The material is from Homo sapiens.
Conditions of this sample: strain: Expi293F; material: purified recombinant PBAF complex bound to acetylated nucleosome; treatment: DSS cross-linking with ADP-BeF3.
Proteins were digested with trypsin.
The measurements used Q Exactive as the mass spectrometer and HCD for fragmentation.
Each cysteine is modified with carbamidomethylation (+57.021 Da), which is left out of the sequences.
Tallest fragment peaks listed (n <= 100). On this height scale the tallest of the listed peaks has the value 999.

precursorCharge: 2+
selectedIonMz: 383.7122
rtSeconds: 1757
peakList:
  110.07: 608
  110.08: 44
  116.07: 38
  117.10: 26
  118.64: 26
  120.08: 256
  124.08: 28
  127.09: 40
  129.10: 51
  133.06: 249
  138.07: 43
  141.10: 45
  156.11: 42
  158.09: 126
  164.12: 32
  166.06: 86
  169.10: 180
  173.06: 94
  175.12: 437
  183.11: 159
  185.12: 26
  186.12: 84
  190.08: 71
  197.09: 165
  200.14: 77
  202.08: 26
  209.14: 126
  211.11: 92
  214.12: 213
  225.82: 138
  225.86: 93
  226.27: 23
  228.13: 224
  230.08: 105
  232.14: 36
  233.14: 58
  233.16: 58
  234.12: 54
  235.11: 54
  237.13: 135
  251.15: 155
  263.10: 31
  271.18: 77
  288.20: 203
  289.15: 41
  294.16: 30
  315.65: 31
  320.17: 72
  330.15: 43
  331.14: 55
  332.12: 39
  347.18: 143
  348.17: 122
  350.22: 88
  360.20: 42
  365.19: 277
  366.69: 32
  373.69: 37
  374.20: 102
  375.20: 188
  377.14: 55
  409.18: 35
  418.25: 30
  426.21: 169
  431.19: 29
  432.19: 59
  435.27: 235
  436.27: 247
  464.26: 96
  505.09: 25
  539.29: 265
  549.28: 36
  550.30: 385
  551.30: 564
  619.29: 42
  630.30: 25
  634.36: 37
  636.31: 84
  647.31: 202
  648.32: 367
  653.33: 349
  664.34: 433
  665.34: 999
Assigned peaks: 133.06 (y1+); 190.08 (y2+); 289.15 (y3+); 426.21 (y4+); 539.29 (y5+); 653.33 (y6+); 228.13 (b2+); 634.36 (b6+); 173.06 (y2-NH3+); 409.18 (y4-NH3+); 636.31 (y6-NH3+); 211.11 (b2-NH3+); 200.14 (a2+); 375.20 (parent-NH3++); 350.22 (internal IHV); 365.19 (internal NIH); 464.26 (internal NIHV); 110.07 (imm(H))
Best hit: LNIHVGN, high
Calculated mass: 765.4133 Da
Error: -4.5 ppm
Backbone bonds with an ion: 6 of 6
Protein match: SWI/SNF-related matrix-associated actin-dependent regulator of chromatin subfamily B member 1 (SMARCB1, Q12824)
Taxon: Homo sapiens
Observed mass: 765.410 Da
Order not shown by the fragments: none